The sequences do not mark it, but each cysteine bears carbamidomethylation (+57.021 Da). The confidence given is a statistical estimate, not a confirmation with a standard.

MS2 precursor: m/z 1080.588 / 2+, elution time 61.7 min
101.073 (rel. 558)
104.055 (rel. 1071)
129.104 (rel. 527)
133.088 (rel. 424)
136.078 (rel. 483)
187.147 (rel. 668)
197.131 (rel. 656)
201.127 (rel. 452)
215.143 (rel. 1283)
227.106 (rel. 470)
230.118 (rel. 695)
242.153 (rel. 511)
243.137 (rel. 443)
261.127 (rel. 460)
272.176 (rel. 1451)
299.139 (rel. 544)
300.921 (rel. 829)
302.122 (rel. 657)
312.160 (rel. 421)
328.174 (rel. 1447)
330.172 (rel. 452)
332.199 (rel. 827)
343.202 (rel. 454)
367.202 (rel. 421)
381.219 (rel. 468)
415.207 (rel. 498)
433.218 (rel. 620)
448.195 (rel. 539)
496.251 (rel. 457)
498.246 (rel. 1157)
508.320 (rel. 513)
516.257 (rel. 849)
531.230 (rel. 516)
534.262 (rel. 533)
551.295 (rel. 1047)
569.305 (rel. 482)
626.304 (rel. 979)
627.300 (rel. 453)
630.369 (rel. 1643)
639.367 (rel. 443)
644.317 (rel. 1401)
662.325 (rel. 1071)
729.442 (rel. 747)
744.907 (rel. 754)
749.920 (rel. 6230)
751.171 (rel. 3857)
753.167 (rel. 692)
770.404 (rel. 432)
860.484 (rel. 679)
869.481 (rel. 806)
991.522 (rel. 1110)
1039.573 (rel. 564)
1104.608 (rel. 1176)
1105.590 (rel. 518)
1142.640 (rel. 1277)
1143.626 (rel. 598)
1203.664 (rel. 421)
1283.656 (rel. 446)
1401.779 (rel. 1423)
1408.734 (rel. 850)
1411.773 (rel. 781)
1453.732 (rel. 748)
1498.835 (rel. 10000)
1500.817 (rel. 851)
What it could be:
- LTMSTQPPTVLMMVGLQGAGK | fairly confident
Theoretical neutral mass: 2159.1153 Da
Share of listed intensity explained: 60%
Bonds covered: 11 of 20
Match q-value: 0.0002
Protein match: Signal recognition particle protein (ffh, A0A1D2K7G6)
Residues: 94-114
Assignments: 332.199 -> y4; 630.369 -> y7; 729.442 -> y8; 860.484 -> y9; 991.522 -> y10; 1104.608 -> y11; 1401.779 -> y14; 1498.835 -> y15; 749.920 -> y15++; 215.143 -> b2; 433.218 -> b4; 534.262 -> b5; 662.325 -> b6; 129.104 -> y1-H2O; 197.131 -> b2-H2O; 328.174 -> b3-H2O; 415.207 -> b4-H2O; 516.257 -> b5-H2O; 644.317 -> b6-H2O; 1283.656 -> b12-NH3; 187.147 -> a2; 201.127 -> TV internal; 230.118 -> TQ internal; 242.153 -> LQ internal; 448.195 -> MSTQ internal; 508.320 -> PPTVL internal; 639.367 -> PPTVLM internal; 101.073 -> immonium Q; 104.055 -> immonium M

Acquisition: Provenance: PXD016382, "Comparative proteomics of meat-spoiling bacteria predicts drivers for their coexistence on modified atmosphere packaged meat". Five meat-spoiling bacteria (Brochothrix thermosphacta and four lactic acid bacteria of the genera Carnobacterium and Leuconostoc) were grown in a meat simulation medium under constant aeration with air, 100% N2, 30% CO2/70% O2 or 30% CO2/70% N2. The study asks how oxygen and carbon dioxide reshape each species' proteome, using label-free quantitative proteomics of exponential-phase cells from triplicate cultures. Conditions of this sample: material: bacterial cells; medium: meat simulation medium; time: exponential growth phase. Proteins were cut into peptides with trypsin. Which instrument and fragmentation? Q Exactive HF-X and HCD.